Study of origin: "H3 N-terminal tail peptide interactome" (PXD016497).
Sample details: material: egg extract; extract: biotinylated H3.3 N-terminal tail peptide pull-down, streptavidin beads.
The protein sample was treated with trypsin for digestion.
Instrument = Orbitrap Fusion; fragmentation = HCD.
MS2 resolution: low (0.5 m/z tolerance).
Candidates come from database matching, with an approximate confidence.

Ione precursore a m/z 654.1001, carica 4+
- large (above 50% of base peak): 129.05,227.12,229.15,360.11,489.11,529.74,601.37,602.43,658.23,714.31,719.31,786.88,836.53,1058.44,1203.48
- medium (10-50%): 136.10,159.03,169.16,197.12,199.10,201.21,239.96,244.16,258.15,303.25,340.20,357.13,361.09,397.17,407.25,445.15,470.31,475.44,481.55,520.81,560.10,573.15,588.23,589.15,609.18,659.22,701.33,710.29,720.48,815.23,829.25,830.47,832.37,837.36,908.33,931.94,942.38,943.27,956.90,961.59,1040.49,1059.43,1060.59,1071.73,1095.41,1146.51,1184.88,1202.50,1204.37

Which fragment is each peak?
303.25	y2
489.11	y4
719.31	y6
360.11	y6 2+
832.37	y7
961.59	y8
1058.44	y9
529.74	y9 2+
573.15	y10 2+
1202.50	y11
658.23	y12 2+
786.88	y14 2+
836.53	y15 2+
956.90	y17 2+
1095.41	y19 2+
229.15	b2
588.23	b5
701.33	b6
829.25	b7
942.38	b8
129.05	y1-H2O
1040.49	y9-H2O
136.10	imm. Y
943.27	b8 isotope
1059.43	y9 isotope

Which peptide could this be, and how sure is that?
IDPVYIQIVEQLGSPELTEGERK
Posterior probability: 99%
Also possible: none in contention